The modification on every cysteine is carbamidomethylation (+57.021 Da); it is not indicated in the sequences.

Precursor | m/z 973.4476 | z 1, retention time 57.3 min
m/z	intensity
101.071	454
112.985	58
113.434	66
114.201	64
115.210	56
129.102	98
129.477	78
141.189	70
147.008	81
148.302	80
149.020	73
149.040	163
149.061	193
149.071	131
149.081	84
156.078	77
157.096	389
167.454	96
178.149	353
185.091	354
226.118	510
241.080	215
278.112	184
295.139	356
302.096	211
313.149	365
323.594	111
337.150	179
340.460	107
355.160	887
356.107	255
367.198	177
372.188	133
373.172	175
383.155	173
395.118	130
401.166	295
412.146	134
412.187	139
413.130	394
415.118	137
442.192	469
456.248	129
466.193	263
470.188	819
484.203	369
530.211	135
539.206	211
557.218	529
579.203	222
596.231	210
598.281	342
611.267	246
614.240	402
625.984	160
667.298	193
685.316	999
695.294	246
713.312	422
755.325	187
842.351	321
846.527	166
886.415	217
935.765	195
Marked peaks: 886.415: y8+ | 185.091: b2+ | 313.149: b3+ | 442.192: b4+ | 557.218: b5+ | 614.240: b6+ | 713.312: b7+ | 842.351: b8+ | 539.206: b5-H2O+ | 596.231: b6-H2O+ | 695.294: b7-H2O+ | 157.096: a2+ | 685.316: a7+ | 302.096: int(EDG) | 337.150: int(PQE-H2O) | 355.160: int(PQE) | 401.166: int(EDGV) | 470.188: int(PQED) | 101.071: immonium Q
Match: SPQEDGVEL
Reliability: 99%
Formula: C40H64N10O18 | Intensity explained: 51% | Cleavages seen: 8 of 8 | Organism: Homo sapiens

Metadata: The sample was sourced from Homo sapiens. Sample details: strain: Jurkat; material: cells; health: T-cell acute lymphoblastic leukemia; treatment: lysis with sodium deoxycholate; dose: 0.25% (w/v); extract: HLA class I immunoprecipitation (W6/32); fraction: pooled even fractions. Sample preparation did not include digestion with a protease. The mass spectrometer was Orbitrap Fusion Lumos.